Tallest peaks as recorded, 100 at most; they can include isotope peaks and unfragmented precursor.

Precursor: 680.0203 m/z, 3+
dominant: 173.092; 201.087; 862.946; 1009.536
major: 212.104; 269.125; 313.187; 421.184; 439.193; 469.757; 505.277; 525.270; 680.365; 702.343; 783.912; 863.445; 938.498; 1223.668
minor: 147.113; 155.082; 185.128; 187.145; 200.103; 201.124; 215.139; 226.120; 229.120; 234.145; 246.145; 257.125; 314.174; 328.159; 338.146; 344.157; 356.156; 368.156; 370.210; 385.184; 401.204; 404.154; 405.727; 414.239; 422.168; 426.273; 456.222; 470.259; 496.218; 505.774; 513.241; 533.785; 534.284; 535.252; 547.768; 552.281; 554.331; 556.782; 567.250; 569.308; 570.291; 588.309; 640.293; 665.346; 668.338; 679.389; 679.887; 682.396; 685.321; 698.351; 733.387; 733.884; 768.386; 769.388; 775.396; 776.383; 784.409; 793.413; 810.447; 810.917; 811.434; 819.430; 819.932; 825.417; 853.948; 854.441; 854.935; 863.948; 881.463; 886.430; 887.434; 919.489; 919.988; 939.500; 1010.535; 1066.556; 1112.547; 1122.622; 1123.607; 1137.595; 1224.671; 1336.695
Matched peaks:
* 185.128 = b2
* 200.103 = int AGA
* 226.120 = int GAP
* 229.120 = y2-NH3
* 246.145 = y2
* 257.125 = int QAG
* 269.125 = int PNG
* 313.187 = b3
* 328.159 = int QQA
* 356.156 = int PNGS
* 370.210 = int QLQ
* 385.184 = int QQQ
* 426.273 = b4
* 456.222 = int QQQA
* 513.241 = int QQQQ
* 554.331 = b5
* 570.291 = int PNGSTL
* 682.396 = b6
* 685.321 = y7-NH3
* 702.343 = y7
* 793.413 = b7-NH3
* 810.447 = b7
* 938.498 = b8
* 939.500 = b8 isotope
* 1009.536 = b9
* 1010.535 = b9 isotope
* 1066.556 = b10
* 1137.595 = b11
* 1336.695 = b14
Putative IDs: {"LAQLQQQQAGAAGAPNGSTLN": "99%"}
Elemental formula: C84H140N28O31
Theoretical neutral mass: 2037.0239 Da
Explained intensity: 30%
Bond coverage: 12 of 20
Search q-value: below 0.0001
Source protein: Protein-export protein SecB (secB, A0A117WV07)
Position in protein: 140-160
Residues the ladder does not order: L1-A2, A12-A14, P15-T19, L20-N21

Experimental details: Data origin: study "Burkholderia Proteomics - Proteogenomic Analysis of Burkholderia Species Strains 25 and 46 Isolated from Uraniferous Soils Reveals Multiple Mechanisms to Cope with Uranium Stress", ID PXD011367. The sample derives from Burkholderia sp. H5.7(2011). Cell pellets lysed in SDS buffer with freeze-thaw and bead beating; SDS-PAGE lanes cut into four sections, in-gel trypsin digestion; nanoLC C18 60 min gradient, Q Exactive HF data-dependent MS/MS; three technical replicates. Proteins were digested with trypsin.